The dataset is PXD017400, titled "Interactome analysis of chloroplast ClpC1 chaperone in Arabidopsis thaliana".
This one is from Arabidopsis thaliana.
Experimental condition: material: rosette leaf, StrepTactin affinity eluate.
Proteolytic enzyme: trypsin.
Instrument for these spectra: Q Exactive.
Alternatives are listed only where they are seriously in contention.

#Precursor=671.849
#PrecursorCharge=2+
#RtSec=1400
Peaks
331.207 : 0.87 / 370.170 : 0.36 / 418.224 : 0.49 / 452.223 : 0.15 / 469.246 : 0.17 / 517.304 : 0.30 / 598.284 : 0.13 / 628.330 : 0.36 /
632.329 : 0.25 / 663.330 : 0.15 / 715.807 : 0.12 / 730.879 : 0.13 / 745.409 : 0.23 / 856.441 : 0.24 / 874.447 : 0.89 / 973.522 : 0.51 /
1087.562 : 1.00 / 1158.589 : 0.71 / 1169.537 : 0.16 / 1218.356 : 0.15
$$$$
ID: SPANVEIDVSPSK (prob. 99%)
Modifications: none
Chemical formula: C57H95N15O22
Measured neutral mass: 1341.683 Da
Fragment ions:
mz,ion
418.22,y4+
517.30,y5+
632.33,y6+
745.41,y7+
874.45,y8+
973.52,y9+
1087.56,y10+
1158.59,y11+
628.33,y12++
370.17,b4+
469.25,b5+
598.28,b6+
856.44,y8-H2O+
452.22,b5-NH3+
663.33,p-NH3++